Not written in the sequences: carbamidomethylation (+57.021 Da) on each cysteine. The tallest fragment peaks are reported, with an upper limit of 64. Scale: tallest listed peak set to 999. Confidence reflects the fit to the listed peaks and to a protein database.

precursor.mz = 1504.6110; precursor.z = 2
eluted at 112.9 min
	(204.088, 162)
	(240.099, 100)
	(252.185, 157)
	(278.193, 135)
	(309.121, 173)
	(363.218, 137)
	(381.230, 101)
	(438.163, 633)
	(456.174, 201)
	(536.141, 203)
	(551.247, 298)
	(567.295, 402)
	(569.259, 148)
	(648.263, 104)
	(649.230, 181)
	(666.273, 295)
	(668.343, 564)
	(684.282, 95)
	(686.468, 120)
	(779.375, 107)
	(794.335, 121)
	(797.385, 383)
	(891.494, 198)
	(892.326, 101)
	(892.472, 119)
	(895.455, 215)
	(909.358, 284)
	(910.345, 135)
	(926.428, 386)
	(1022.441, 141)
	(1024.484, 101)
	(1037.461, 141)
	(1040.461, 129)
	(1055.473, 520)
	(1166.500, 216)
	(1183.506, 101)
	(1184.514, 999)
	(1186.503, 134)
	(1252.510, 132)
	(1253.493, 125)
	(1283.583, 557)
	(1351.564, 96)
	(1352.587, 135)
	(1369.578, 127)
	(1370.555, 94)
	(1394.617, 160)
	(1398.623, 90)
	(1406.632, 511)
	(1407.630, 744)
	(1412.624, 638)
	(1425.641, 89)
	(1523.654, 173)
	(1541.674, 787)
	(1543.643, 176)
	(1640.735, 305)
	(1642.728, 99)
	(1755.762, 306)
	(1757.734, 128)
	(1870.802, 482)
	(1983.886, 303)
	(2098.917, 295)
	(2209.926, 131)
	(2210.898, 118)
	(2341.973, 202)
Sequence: EQS[+79.9663]ELDQDLDDVEEVEEEETGEETK[+4.0251]
Confidence: 99%
Formula: C117H179[2H]4N28O62P; Mass error: +1.9 ppm; Explained intensity: 61%; Bonds covered: 17 of 24; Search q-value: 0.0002; From protein: Nucleosome assembly protein 1-like 1 (NAP1L1, P55209); Stretches of unproven order: E1-L5, D6-Q7, G21-E22, T24-K25
Assigned peaks:
* 252.185 = y2
* 381.230 = y3
* 567.295 = y5
* 668.343 = y6
* 797.385 = y7
* 926.428 = y8
* 1055.473 = y9
* 1184.514 = y10
* 1283.583 = y11
* 1412.624 = y12
* 1541.674 = y13
* 1640.735 = y14
* 1755.762 = y15
* 1870.802 = y16
* 1983.886 = y17
* 2098.917 = y18
* 2341.973 = y20
* 363.218 = y3-H2O
* 779.375 = y7-H2O
* 1037.461 = y9-H2O
* 1166.500 = y10-H2O
* 1394.617 = y12-H2O
* 1523.654 = y13-H2O
* 2209.926 = y19-NH3
* 240.099 = b2-H2O
* 456.174 = b4-H3PO4
* 536.141 = b4-H2O
* 569.259 = b5-H3PO4
* 649.230 = b5-H2O
* 684.282 = b6-H3PO4
* 1040.461 = b9-H3PO4
* 1369.578 = b12-H3PO4

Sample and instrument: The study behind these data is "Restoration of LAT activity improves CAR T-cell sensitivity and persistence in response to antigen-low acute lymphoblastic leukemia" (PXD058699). The sample comes from Homo sapiens. Sample conditions: strain: Jurkat (CD22BBz CAR clone) co-incubated with NALM6; material: cells; time: 15 min co-incubation; extract: phosphopeptides (TiO2 and Fe-NTA enrichment); fraction: high pH fraction 6. Digested with trypsin. Fragment spectra were generated by HCD and measured on Q Exactive HF-X.